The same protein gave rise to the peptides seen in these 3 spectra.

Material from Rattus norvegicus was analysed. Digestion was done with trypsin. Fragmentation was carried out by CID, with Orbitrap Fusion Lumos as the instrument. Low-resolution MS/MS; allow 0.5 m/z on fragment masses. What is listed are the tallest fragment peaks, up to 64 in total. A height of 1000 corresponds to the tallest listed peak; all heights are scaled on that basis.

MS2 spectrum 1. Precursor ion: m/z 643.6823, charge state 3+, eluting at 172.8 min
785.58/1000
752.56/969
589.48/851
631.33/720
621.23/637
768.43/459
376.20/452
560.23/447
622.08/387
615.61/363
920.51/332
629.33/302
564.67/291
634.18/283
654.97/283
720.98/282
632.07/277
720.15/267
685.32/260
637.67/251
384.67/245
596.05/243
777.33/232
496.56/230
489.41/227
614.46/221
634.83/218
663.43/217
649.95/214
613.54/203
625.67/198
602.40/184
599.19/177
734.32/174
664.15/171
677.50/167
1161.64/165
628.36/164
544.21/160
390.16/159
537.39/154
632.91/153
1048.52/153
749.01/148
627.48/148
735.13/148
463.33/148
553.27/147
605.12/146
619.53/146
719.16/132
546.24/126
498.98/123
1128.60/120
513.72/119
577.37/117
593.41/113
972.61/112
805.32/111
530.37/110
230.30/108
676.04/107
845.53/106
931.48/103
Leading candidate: [+229.1629]-LYDLADQLHAAVGASR (prob. 0.99)
Fragment annotation:
785.58/1000 <none>
752.56/969 <none>
589.48/851 <y(12)-18^2>
631.33/720 <y(7)>
621.23/637 <b(3)>
768.43/459 <y(8)>
376.20/452 <none>
560.23/447 <y(6)>
622.08/387 <none>
615.61/363 <none>
920.51/332 <b(6)>
629.33/302 <none>
564.67/291 <none>
634.18/283 <none>
654.97/283 <y(13)^2>
720.98/282 <b(11)^2>
632.07/277 <none>
720.15/267 <none>
685.32/260 <b(10)^2>
637.67/251 <none>
384.67/245 <y(8)^2>
596.05/243 <none>
777.33/232 <none>
496.56/230 <none>
489.41/227 <y(5)>
614.46/221 <none>
634.83/218 <none>
663.43/217 <none>
649.95/214 <b(9)^2>
613.54/203 <none>
625.67/198 <none>
602.40/184 <none>
599.19/177 <none>
734.32/174 <b(4)>
664.15/171 <none>
677.50/167 <none>
1161.64/165 <b(8)>
628.36/164 <none>
544.21/160 <none>
390.16/159 <y(4)>
537.39/154 <none>
632.91/153 <none>
1048.52/153 <b(7)>
749.01/148 <none>
627.48/148 <none>
735.13/148 <none>
463.33/148 <none>
553.27/147 <none>
605.12/146 <none>
619.53/146 <none>
719.16/132 <none>
546.24/126 <none>
498.98/123 <none>
1128.60/120 <none>
513.72/119 <none>
577.37/117 <none>
593.41/113 <a(3)>
972.61/112 <none>
805.32/111 <b(5)>
530.37/110 <none>
230.30/108 <none>
676.04/107 <none>
845.53/106 <none>
931.48/103 <none>

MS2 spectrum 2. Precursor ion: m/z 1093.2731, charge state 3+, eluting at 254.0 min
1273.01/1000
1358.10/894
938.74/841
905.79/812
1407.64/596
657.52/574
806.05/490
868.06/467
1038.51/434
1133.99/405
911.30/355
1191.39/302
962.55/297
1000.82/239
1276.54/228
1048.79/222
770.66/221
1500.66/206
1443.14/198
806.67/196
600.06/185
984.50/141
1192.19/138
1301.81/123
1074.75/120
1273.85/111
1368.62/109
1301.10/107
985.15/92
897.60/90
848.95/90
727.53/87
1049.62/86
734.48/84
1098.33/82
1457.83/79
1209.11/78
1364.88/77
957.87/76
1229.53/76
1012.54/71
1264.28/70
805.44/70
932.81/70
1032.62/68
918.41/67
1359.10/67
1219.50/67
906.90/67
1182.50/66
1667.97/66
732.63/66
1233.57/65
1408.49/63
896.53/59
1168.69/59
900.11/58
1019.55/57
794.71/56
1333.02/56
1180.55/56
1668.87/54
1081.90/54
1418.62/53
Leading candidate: [+229.1629]-TIVAINK[+229.1629]DPEAPIFQVADYGIVADLF (prob. 0.99)
Fragment annotation:
1273.01/1000 <b(19)^2>
1358.10/894 <b(21)^2>
938.74/841 <none>
905.79/812 <none>
1407.64/596 <b(22)^2>
657.52/574 <b(8)^2>
806.05/490 <b(11)^2>
868.06/467 <none>
1038.51/434 <none>
1133.99/405 <b(17)^2>
911.30/355 <b(13)^2>
1191.39/302 <b(18)^2>
962.55/297 <none>
1000.82/239 <none>
1276.54/228 <y(21)^2>
1048.79/222 <b(15)^2>
770.66/221 <b(10)^2>
1500.66/206 <b(24)^2>
1443.14/198 <b(23)^2>
806.67/196 <none>
600.06/185 <b(7)^2>
984.50/141 <b(14)^2>
1192.19/138 <none>
1301.81/123 <none>
1074.75/120 <none>
1273.85/111 <none>
1368.62/109 <y(23)^2>
1301.10/107 <b(20)^2>
985.15/92 <none>
897.60/90 <y(8)>
848.95/90 <none>
727.53/87 <b(5)>
1049.62/86 <none>
734.48/84 <y(7)>
1098.33/82 <b(16)^2>
1457.83/79 <y(13)>
1209.11/78 <none>
1364.88/77 <none>
957.87/76 <none>
1229.53/76 <none>
1012.54/71 <y(9)>
1264.28/70 <none>
805.44/70 <none>
932.81/70 <none>
1032.62/68 <none>
918.41/67 <none>
1359.10/67 <none>
1219.50/67 <none>
906.90/67 <none>
1182.50/66 <none>
1667.97/66 <y(15)>
732.63/66 <none>
1233.57/65 <none>
1408.49/63 <none>
896.53/59 <none>
1168.69/59 <none>
900.11/58 <none>
1019.55/57 <none>
794.71/56 <none>
1333.02/56 <y(22)^2>
1180.55/56 <none>
1668.87/54 <y(15) isotope>
1081.90/54 <none>
1418.62/53 <none>

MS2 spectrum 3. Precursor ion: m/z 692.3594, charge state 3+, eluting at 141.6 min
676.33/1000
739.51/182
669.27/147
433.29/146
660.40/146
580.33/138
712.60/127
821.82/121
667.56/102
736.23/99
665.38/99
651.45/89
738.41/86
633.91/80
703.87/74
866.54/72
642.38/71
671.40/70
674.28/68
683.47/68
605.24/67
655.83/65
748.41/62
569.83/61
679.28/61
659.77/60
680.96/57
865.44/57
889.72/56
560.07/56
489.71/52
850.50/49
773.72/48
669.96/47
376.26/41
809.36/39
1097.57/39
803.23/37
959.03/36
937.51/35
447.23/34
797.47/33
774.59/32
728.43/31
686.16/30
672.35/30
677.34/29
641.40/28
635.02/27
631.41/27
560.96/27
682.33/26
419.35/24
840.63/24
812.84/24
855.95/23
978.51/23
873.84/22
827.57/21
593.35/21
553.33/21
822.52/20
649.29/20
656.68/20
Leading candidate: [+229.1629]-FSYTHIC[+57.0215]AGASAFGK[+229.1629] (prob. 0.99)
Fragment annotation:
676.33/1000 <none>
739.51/182 <b(12)-18^2>
669.27/147 <b(10)^2>
433.29/146 <y(2)>
660.40/146 <b(10)-18^2>
580.33/138 <y(3)>
712.60/127 <b(11)^2>
821.82/121 <b(13)^2>
667.56/102 <none>
736.23/99 <none>
665.38/99 <y(11)-18^2>
651.45/89 <y(4)>
738.41/86 <y(5)>
633.91/80 <b(9)^2>
703.87/74 <none>
866.54/72 <y(7)>
642.38/71 <none>
671.40/70 <none>
674.28/68 <none>
683.47/68 <none>
605.24/67 <none>
655.83/65 <none>
748.41/62 <b(12)^2>
569.83/61 <b(7)^2>
679.28/61 <none>
659.77/60 <none>
680.96/57 <none>
865.44/57 <b(5)>
889.72/56 <none>
560.07/56 <none>
489.71/52 <none>
850.50/49 <none>
773.72/48 <none>
669.96/47 <none>
376.26/41 <y(1)>
809.36/39 <none>
1097.57/39 <y(9)>
803.23/37 <none>
959.03/36 <none>
937.51/35 <y(8)>
447.23/34 <none>
797.47/33 <none>
774.59/32 <none>
728.43/31 <b(4)>
686.16/30 <none>
672.35/30 <none>
677.34/29 <none>
641.40/28 <none>
635.02/27 <none>
631.41/27 <none>
560.96/27 <none>
682.33/26 <none>
419.35/24 <none>
840.63/24 <none>
812.84/24 <none>
855.95/23 <none>
978.51/23 <b(6)>
873.84/22 <none>
827.57/21 <none>
593.35/21 <none>
553.33/21 <none>
822.52/20 <none>
649.29/20 <none>
656.68/20 <none>

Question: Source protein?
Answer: Electron transfer flavoprotein subunit alpha, mitochondrial (Etfa, P13803).

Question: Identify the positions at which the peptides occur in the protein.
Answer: FSYTHICAGASAFGK (103-117), LYDLADQLHAAVGASR (234-249), TIVAINKDPEAPIFQVADYGIVADLF (295-320).

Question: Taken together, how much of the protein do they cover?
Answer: covered=57; length=333 residues; coverage=17%